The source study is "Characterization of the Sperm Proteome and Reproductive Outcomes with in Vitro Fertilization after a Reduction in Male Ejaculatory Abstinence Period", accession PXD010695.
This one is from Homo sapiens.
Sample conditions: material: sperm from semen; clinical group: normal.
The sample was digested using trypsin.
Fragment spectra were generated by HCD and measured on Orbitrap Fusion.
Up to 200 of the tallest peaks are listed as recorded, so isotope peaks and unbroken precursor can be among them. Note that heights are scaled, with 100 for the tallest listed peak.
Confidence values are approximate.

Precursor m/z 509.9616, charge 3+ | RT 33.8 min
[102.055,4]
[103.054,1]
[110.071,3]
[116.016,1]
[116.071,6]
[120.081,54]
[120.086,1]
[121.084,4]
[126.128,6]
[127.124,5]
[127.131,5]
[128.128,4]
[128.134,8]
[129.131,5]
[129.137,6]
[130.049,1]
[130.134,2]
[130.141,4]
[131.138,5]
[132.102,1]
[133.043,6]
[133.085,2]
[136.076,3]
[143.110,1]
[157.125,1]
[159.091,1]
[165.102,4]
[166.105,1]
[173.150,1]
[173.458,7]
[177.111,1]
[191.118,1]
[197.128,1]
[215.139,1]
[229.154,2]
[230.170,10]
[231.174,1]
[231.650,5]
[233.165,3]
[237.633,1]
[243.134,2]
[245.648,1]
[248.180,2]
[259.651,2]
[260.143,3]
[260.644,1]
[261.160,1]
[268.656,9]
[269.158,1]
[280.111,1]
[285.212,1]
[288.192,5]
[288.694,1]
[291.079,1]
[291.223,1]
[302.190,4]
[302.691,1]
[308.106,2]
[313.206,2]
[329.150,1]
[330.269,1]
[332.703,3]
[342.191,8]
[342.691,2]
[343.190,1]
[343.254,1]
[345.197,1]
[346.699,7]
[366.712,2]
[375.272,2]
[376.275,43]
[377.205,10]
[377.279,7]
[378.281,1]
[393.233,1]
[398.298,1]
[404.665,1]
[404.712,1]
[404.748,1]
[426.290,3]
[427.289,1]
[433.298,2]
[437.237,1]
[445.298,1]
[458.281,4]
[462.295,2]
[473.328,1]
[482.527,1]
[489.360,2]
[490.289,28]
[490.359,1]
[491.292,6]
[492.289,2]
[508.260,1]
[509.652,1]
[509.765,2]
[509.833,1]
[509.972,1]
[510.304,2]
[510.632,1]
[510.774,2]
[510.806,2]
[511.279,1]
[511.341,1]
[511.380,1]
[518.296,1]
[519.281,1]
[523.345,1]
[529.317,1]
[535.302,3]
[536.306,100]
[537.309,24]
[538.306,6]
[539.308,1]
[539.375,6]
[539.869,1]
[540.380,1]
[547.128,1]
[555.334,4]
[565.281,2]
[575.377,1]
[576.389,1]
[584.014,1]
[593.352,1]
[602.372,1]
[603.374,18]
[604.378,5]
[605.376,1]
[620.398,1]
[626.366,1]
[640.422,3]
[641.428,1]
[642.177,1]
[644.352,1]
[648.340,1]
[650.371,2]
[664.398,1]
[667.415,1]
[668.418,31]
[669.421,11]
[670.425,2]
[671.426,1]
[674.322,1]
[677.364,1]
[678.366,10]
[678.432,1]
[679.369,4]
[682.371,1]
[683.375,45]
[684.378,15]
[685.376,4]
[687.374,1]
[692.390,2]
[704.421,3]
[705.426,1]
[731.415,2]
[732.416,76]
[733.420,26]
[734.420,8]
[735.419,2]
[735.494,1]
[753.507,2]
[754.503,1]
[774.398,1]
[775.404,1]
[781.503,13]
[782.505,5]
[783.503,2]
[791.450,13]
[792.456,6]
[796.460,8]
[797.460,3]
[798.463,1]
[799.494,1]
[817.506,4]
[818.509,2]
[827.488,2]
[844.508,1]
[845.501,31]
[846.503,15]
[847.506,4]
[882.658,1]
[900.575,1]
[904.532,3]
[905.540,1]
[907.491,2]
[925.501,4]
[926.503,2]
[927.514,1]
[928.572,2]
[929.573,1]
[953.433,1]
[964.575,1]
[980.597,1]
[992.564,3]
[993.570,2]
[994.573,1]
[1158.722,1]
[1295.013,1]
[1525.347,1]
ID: (tmt)-M(ox)LLELFC(cam)K(tmt)
Estimated confidence: 0.99
Calculated mass: 1526.8606 Da | Precursor mass error: +1.5 ppm | Matched intensity: 78% | Taxon: Homo sapiens | Measured neutral mass: 1526.863 Da
Matched peaks:
imm E 102.055
imm F 120.081
imm F isotope 121.084
tag reporter 126.128
tag reporter 127.124
tag reporter 127.131
tag reporter 128.128
tag reporter 128.134
tag reporter 129.131
tag reporter 129.137
tag reporter 130.134
tag reporter 130.141
tag reporter 131.138
imm C(cam) 133.043
LE-CO internal 215.139
cleaved tag 230.170
cleaved tag isotope 231.174
LF-CO internal 233.165
LE internal 243.134
y2-NH3 2+ 260.143
y2-NH3 2+ isotope 260.644
LF internal 261.160
y2 2+ 268.656
y2 2+ isotope 269.158
FC(cam)-CO internal 280.111
FC(cam) internal 308.106
y3 2+ 342.191
y3 2+ isotope 342.691
y3 2+ 2nd isotope 343.190
y1 376.275
b1 377.205
y1 isotope 377.279
y1 2nd isotope 378.281
b2-CH4SO 426.290
a2 462.295
b2 490.289
b2 isotope 491.292
y2-H2O 518.296
y2-NH3 519.281
y2 536.306
y2 isotope 537.309
b3-CH4SO 539.375
b3-CH4SO isotope 540.380
a3 575.377
b3 603.374
b3 isotope 604.378
b4-CH4SO 668.418
b4-CH4SO isotope 669.421
b4-CH4SO 2nd isotope 670.425
b4-CH4SO 3rd isotope 671.426
y3 683.375
y3 isotope 684.378
y3 2nd isotope 685.376
a4 704.421
a4 isotope 705.426
b4 732.416
b4 isotope 733.420
b4 2nd isotope 734.420
b4 3rd isotope 735.419
b5-CH4SO 781.503
b5-CH4SO isotope 782.505
b5-CH4SO 2nd isotope 783.503
y4 796.460
y4 isotope 797.460
y4 2nd isotope 798.463
a5 817.506
a5 isotope 818.509
b5-H2O 827.488
b5 845.501
b5 isotope 846.503
b5 2nd isotope 847.506
y5-H2O 907.491
y5 925.501
y5 isotope 926.503
y5 2nd isotope 927.514
b6-CH4SO 928.572
b6-CH4SO isotope 929.573
a6 964.575
b6 992.564
b6 isotope 993.570
b6 2nd isotope 994.573